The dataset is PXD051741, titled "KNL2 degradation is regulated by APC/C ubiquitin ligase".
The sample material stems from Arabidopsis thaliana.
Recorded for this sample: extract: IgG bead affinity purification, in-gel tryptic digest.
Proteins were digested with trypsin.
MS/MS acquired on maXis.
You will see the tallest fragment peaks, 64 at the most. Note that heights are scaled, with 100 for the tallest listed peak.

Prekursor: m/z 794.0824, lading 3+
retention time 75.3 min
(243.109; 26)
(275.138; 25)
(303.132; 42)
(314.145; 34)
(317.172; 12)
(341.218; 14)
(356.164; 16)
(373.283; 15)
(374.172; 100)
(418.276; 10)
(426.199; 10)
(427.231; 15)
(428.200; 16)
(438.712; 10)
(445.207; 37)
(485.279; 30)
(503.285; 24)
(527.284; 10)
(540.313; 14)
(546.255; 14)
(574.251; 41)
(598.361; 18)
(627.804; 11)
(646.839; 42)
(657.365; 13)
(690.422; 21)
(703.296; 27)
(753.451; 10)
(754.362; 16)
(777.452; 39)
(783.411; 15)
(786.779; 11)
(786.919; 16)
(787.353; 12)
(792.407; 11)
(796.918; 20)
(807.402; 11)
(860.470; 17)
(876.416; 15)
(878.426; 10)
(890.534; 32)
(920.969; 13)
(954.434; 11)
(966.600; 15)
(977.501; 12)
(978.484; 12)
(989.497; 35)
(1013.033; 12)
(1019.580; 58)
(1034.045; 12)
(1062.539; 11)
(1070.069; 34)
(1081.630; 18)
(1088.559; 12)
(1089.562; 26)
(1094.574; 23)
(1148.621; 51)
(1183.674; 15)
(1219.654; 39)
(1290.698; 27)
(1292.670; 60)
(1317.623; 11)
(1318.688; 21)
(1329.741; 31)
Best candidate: NQALIDAGAIVPTSFEALESAIK, carrying a sodium ion in place of a proton (+21.982 Da) at an undetermined site
Reliability: 40%
Alternatives: something unlisted [60%]
Peak annotations:
- y8+, 860.470
- y10+, 1094.574
- y12+, 1292.670
- y12++, 646.839
- y18++, 920.969
- y19++, 977.501
- y20++, 1034.045
- b2+, 243.109
- b3+, 314.145
- b4+, 427.231
- b5+, 540.313
- b9+, 876.416
- b10+, 989.497
- b11+, 1088.559
- internal GAIV, 341.218